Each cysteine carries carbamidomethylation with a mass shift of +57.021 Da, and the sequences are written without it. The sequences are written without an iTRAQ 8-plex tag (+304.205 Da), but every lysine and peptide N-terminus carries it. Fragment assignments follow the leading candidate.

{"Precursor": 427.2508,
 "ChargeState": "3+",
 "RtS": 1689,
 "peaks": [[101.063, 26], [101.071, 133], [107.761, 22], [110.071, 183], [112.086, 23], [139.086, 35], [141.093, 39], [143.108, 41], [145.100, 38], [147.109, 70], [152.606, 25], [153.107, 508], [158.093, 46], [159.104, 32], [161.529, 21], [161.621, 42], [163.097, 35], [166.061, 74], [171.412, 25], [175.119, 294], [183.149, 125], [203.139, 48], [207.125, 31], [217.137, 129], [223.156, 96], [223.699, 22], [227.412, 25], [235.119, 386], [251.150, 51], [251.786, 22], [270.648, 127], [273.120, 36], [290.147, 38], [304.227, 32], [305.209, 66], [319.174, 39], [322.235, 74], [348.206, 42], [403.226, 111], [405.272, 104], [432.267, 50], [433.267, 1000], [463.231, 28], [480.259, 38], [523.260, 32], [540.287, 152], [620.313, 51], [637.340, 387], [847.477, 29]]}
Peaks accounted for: 101.071 immonium Q; 110.071 immonium H; 112.086 immonium R-NH3; 158.093 y1-NH3; 175.119 y1; 207.125 PH-CO internal; 223.156 HI-CO internal; 235.119 PH internal; 251.150 HI internal; 270.648 y4++; 273.120 y2-NH3; 290.147 y2; 319.174 y5++; 348.206 LPH internal; 403.226 y3; 405.272 a1; 433.267 b1; 463.231 PHID internal; 523.260 y4-NH3; 540.287 y4; 620.313 y5-NH3; 637.340 y5; 847.477 y7
First choice: QPLPHIDR
Probability correct: 99%
PTMs: only the fixed ones | Monoisotopic mass: 1278.7351 Da | Precursor mass error: -3.6 ppm | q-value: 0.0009 | Residues whose order the peaks leave open: P2-L3

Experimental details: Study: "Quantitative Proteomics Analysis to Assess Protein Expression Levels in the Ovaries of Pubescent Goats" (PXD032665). Organism of origin: Capra hircus. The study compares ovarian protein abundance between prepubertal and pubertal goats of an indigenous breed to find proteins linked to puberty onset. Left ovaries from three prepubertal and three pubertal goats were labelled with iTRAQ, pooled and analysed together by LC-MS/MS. The sample: strain: Anhui white goat; material: ovary; itraq mix: prepubertal and pubertal ovaries. Digestion: trypsin. What were the spectra measured on? Q Exactive HF.